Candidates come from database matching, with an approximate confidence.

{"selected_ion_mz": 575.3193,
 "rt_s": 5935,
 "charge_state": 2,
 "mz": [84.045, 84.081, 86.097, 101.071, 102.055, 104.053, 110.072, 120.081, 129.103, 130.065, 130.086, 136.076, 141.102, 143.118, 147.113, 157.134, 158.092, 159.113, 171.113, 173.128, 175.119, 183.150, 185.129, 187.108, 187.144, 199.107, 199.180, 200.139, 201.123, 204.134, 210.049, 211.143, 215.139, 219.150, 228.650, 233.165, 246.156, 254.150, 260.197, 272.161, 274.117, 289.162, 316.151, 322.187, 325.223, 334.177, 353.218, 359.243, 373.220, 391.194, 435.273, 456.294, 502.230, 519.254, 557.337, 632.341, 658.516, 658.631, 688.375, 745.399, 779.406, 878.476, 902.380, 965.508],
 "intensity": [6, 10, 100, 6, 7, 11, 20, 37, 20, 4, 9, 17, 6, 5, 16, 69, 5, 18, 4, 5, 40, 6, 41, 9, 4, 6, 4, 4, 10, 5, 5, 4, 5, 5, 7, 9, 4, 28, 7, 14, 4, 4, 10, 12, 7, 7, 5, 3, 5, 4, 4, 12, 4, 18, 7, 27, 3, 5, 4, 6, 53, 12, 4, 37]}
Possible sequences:
- ALSVFIQTDR	near certain
Explained intensity: 65%; Bonds covered: 7 of 9; Source protein: TEP1-F (tep-1, Q7YTU0); Protein positions: 142-151; Order not fixed by the main ion series: A1-L2, T8-D9
Matched peaks: 86.097 [Imm-L/I]; 157.134 [a2]; 779.406 [y6]; 185.129 [b2]; 175.119 [y1]; 965.508 [y8]; 120.081 [Imm-F]; 254.150 [b3-H2O]; 632.341 [y5]; 519.254 [y4]; 159.113 [int SV-CO]; 272.161 [b3]; 878.476 [y7]; 201.123 [int LS]; 187.108 [int SV]; 334.177 [int SVF]; 101.071 [Imm-Q]; 84.045 [Imm-Q-NH3]; 353.218 [b4-H2O]; 173.128 [int LS-CO]; 158.092 [y1-NH3]; 502.230 [y4-NH3]; 391.194 [y3]
Further peaks fit a co-eluting peptide: IAHLASGLDTGMTPIAR/3 at m/z 575.31, with 246.156 [y2]; 322.187 [b3]; 359.243 [y3]; 435.273 [b4]; 456.294 [y4]

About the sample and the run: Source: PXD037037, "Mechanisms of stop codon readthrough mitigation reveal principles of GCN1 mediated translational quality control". Species listed for the study: Caenorhabditis elegans and Homo sapiens. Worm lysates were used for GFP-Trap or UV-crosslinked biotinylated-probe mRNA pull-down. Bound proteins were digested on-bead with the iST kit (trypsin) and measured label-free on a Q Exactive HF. The peptides result from digestion with trypsin. Fragment spectra were generated by HCD and measured on Q Exactive HF.